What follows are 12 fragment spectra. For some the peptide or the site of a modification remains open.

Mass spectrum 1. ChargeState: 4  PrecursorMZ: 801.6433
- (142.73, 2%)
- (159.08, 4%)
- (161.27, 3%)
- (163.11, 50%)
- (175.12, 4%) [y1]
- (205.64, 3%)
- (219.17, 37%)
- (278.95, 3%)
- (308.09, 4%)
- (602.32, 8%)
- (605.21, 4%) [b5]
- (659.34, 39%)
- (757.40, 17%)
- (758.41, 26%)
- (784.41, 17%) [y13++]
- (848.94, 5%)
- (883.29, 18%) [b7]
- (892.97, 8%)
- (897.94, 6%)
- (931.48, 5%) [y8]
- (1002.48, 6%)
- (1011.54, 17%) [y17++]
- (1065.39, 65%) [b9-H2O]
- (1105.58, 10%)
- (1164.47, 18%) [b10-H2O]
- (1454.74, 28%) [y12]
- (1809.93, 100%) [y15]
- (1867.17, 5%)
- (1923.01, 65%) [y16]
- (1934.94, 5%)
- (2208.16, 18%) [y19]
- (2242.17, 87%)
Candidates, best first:
#1 M[+15.9949]PC[+57.0215]AEDYLSVVLNQLC[+71.0371]VLHEKTPVSDR	0.30
#2 MP[+15.9949]C[+57.0215]AEDYLSVVLNQLC[+71.0371]VLHEKTPVSDR	0.05

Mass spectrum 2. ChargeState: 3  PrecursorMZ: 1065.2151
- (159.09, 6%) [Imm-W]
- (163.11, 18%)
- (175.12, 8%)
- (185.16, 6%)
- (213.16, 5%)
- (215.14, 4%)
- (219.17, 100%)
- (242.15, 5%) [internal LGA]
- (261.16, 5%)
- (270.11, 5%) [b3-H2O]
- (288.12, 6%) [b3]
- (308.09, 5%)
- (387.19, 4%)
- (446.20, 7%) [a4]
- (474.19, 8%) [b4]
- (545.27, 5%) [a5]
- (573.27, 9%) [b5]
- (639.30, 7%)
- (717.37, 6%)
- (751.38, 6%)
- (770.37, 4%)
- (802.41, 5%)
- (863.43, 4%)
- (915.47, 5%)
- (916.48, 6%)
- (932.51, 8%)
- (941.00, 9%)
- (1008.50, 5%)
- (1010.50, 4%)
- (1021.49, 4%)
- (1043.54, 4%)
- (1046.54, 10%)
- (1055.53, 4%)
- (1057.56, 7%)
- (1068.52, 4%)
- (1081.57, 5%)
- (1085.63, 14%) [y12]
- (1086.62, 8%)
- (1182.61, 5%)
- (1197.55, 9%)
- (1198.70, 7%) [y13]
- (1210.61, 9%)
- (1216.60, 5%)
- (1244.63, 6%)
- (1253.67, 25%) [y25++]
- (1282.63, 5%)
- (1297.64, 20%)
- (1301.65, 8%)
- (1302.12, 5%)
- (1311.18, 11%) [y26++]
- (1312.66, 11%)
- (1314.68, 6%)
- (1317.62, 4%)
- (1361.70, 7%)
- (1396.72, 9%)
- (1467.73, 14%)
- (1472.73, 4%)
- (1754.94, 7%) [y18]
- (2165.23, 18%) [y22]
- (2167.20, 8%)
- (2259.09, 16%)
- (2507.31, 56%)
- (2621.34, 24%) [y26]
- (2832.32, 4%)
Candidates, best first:
#1 GTEWVDPEDPTVIAENELLGAAAAIEAAAK[+14.0157]K	0.25
#2 GTEWVDPEDPTVIAENELLGAAAAIE[+14.0157]AAAKK	0.10

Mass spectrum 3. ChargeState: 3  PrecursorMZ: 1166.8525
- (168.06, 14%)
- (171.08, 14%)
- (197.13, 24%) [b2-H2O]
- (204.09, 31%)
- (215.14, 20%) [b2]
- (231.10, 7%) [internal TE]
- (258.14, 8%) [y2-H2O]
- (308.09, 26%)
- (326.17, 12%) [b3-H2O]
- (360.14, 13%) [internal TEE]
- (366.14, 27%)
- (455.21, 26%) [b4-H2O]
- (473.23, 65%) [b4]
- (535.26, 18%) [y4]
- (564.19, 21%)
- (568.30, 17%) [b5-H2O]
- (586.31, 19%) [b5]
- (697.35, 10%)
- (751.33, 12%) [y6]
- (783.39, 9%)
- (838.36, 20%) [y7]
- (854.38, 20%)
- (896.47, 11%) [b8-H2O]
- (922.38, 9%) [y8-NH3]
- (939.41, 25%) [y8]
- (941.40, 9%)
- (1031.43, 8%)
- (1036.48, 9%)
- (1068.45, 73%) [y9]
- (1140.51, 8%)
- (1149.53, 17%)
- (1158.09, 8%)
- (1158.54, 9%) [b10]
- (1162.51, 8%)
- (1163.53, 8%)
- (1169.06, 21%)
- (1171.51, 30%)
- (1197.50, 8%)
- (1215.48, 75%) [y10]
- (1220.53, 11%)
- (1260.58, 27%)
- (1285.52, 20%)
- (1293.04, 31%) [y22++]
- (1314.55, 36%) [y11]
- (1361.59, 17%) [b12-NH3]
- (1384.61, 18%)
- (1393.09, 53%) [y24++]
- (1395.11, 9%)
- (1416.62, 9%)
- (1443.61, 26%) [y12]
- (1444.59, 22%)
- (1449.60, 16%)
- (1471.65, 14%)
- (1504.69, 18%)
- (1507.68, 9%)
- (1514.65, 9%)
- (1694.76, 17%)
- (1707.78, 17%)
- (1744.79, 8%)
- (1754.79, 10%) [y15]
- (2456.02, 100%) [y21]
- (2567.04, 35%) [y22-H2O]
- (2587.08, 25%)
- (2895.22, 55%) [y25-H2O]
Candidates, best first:
#1 LTEELQTVEN[+0.9840]GYHDNPTLEVM[+15.9949]ETSSEMQEK	0.85
#2 LTEELQTVENGYHDN[+0.9840]PTLEVM[+15.9949]ETSSEMQEK	0.10
Mods: deamidation on N10 and oxidation on M21
Matched intensity: 60%

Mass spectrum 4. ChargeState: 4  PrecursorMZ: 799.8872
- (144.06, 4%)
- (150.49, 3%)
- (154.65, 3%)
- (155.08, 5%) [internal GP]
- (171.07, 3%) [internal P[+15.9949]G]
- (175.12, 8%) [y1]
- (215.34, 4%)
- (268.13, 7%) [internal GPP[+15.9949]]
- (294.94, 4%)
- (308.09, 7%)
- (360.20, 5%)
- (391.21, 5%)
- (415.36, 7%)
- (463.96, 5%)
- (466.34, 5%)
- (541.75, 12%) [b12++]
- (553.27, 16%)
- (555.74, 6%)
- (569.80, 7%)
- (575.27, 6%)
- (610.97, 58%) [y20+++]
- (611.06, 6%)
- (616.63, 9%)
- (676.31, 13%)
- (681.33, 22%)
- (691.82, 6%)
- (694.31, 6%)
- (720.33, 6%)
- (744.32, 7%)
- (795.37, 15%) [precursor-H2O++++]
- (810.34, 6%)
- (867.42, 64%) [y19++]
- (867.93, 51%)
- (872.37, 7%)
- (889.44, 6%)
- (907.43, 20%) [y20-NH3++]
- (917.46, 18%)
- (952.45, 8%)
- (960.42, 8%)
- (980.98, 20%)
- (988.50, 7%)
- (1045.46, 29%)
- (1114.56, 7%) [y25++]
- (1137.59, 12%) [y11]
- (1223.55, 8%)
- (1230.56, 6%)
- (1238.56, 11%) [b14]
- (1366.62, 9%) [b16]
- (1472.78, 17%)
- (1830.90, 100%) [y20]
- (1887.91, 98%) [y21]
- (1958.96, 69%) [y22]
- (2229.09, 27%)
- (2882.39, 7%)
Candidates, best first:
#1 GAP[+15.9949]GEKGEGGP[+15.9949]P[+15.9949]GVAGPP[+15.9949]GGSGPAGPP[+15.9949]GPQGVKGER	0.30

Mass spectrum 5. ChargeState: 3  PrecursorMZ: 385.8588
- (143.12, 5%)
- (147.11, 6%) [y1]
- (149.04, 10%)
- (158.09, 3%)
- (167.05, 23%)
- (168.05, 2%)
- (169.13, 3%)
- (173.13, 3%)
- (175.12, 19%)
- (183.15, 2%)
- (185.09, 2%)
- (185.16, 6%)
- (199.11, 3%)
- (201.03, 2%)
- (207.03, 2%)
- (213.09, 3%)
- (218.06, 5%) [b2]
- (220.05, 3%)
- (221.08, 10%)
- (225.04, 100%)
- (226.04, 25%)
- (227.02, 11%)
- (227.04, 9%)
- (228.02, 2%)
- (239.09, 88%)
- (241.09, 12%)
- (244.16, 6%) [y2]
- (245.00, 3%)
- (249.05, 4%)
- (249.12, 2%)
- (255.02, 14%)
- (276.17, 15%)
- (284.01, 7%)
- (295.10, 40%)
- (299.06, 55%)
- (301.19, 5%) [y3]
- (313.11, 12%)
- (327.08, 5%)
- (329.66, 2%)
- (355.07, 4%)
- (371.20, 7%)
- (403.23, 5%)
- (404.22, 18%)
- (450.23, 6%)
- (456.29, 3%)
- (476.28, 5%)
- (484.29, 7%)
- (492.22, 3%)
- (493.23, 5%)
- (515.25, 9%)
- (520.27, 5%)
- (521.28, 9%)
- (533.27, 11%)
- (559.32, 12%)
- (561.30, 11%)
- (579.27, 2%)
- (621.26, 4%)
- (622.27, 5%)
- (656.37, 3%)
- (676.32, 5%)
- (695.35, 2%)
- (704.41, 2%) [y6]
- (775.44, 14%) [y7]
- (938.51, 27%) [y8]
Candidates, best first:
#1 GC[+57.0215]YAK[+14.0157]NFGPK	0.40

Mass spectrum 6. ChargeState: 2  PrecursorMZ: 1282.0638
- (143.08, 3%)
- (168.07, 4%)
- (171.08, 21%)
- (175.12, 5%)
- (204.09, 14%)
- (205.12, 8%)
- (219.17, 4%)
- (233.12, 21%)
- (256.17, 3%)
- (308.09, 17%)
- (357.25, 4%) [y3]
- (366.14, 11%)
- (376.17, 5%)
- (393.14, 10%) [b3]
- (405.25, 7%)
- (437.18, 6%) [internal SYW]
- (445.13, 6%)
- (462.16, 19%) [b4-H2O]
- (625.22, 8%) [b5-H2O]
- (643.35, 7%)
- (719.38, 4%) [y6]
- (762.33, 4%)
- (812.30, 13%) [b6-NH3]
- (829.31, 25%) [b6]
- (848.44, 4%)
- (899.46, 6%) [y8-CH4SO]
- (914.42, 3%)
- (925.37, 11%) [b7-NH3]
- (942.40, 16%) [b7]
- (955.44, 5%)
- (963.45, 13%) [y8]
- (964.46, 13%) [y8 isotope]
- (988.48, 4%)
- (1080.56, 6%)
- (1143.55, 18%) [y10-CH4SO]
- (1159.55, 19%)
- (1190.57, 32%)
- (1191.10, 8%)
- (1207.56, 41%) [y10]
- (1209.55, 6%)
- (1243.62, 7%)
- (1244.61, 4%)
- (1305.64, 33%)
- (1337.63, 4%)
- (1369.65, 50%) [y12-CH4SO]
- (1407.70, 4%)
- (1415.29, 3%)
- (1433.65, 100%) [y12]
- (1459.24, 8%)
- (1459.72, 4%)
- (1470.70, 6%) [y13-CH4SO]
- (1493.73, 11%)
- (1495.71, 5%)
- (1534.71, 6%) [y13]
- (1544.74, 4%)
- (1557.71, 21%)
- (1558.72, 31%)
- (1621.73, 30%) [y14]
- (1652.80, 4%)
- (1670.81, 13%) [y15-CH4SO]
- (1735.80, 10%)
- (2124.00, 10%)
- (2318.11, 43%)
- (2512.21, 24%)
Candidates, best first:
#1 NDYSYWLSTPEPM[+15.9949]PM[+15.9949]SM[+15.9949]QPLK	0.20
#2 NDYSYWLSTPEP[+15.9949]MPM[+15.9949]SM[+15.9949]QPLK	0.10
#3 NDYSYWLSTPEPM[+15.9949]P[+15.9949]MSM[+15.9949]QPLK	0.05

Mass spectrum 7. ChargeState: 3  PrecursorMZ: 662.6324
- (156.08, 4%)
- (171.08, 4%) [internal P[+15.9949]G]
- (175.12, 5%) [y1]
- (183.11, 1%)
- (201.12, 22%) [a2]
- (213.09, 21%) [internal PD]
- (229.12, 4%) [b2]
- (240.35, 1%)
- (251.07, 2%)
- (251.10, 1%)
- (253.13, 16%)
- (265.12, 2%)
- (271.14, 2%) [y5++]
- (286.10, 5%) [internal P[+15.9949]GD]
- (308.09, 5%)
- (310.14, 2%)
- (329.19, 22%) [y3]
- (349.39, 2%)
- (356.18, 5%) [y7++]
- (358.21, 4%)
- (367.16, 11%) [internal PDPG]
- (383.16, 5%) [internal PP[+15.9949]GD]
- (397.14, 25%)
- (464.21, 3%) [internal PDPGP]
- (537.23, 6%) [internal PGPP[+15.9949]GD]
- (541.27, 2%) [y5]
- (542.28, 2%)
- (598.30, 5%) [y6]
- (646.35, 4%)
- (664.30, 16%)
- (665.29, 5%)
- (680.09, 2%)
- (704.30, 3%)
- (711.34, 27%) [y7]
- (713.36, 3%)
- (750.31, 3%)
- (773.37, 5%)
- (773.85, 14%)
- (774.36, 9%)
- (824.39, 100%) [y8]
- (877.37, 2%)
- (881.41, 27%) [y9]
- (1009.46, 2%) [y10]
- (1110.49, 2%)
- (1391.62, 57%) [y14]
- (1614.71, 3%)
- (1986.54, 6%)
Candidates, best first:
#1 DIPDPGPP[+15.9949]GDQGP[+15.9949]P[+15.9949]GPDGPR	0.35
#2 DIPDP[+15.9949]GPPGDQGP[+15.9949]P[+15.9949]GPDGPR	0.30

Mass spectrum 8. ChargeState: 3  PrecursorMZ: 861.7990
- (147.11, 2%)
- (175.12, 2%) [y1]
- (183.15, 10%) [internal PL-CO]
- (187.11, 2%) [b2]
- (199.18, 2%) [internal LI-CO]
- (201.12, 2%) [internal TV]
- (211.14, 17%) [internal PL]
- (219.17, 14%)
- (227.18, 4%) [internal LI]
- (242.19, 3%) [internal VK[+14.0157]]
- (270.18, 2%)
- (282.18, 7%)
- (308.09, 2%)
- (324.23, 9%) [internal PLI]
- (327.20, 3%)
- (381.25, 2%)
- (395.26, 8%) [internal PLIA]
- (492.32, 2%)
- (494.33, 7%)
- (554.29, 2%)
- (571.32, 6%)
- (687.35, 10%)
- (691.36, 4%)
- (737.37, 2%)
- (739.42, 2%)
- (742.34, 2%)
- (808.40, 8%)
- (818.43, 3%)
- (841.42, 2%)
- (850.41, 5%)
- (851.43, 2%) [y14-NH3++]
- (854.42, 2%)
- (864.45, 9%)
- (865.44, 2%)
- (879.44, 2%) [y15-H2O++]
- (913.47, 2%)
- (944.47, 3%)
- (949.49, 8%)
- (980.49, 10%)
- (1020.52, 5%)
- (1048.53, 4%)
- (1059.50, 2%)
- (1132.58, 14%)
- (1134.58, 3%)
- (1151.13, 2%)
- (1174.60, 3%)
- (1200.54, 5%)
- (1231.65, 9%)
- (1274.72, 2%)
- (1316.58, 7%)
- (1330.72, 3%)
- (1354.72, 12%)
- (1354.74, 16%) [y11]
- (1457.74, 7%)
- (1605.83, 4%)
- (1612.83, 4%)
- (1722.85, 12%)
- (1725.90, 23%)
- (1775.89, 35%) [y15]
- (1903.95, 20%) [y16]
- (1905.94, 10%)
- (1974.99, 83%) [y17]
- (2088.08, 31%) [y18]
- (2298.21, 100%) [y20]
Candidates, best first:
#1 VSVPLIAQGNSYPSE[+14.0157]TTVK[+14.0157]YVFR	0.35

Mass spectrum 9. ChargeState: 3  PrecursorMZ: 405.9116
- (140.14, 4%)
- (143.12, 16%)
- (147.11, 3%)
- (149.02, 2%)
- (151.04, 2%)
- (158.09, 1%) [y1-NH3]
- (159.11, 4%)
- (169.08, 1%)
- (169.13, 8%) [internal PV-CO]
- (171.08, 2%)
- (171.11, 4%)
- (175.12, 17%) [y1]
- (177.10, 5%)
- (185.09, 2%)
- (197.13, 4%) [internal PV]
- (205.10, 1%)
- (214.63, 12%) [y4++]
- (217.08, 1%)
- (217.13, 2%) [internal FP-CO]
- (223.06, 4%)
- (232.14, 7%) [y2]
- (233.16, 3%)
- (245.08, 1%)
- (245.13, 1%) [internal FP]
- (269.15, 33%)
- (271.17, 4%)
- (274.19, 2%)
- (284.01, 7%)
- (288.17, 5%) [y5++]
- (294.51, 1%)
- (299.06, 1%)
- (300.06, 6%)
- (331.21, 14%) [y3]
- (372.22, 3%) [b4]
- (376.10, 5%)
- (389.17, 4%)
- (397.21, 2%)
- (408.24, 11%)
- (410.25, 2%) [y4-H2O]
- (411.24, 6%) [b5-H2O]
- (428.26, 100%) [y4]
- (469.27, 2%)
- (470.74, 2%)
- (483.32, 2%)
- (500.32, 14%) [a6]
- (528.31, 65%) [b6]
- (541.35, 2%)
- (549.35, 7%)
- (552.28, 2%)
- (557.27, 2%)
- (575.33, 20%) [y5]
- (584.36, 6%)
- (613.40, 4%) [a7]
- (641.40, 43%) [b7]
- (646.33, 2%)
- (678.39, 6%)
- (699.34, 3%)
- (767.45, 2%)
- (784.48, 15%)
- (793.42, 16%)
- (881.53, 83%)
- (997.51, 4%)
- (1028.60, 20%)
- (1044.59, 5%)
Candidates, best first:
#1 SAK[+14.0157]AGVIFPVGR	0.85
Mods: methylation on K3
Matched intensity: 51%

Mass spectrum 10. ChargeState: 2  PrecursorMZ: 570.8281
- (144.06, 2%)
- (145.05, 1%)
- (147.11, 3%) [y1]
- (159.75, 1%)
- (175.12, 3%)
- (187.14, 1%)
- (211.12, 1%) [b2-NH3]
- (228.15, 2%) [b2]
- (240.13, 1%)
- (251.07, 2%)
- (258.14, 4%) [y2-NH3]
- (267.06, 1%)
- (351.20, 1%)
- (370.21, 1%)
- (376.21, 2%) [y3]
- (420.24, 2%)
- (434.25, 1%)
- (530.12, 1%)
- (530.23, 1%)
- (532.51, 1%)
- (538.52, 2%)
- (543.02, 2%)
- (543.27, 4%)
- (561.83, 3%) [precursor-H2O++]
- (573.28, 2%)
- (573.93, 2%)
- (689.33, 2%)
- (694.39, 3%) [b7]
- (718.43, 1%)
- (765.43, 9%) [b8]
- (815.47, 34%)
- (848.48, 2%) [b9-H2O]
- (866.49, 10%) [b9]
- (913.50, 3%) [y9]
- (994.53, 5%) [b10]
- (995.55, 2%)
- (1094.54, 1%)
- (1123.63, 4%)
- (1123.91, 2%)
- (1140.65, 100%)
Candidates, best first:
#1 ARPAK[+27.9949]AAATQK	0.85
Mods: formylation on K5
Matched intensity: 21%

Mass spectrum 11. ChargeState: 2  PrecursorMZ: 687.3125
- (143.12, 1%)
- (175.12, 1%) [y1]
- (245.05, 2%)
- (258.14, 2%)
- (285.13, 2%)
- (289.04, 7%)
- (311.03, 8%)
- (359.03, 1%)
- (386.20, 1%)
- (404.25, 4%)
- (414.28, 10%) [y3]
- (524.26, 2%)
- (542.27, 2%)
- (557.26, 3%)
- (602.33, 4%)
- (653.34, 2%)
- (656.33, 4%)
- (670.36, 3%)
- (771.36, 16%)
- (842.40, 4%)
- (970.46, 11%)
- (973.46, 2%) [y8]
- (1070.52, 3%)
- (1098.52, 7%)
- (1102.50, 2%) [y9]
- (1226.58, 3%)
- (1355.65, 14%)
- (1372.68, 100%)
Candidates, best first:
#1 AAEEEDEADPK[+14.0157]R	0.40

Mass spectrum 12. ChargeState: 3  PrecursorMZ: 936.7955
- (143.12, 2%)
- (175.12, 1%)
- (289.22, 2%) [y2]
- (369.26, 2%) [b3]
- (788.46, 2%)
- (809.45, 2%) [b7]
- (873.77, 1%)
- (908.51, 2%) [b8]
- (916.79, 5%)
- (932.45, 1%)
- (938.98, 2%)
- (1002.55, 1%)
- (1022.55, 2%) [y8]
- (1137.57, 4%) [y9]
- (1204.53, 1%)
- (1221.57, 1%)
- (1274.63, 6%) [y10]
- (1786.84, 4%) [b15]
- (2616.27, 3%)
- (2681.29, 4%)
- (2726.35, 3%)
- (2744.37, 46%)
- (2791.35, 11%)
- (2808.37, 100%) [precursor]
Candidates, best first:
#1 LVRPEVDVM[+15.9949]C[+57.0215]TAFHDNEETFLK[+14.0157]K	0.20
#2 LVRPEVDVM[+15.9949]C[+57.0215]TAFHDNEETFLKK[+14.0157]	0.15

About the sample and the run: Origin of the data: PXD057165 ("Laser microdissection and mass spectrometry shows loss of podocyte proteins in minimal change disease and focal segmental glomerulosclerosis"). Organism: Homo sapiens. Proteins were proteolysed with trypsin. Instrument = Q Exactive.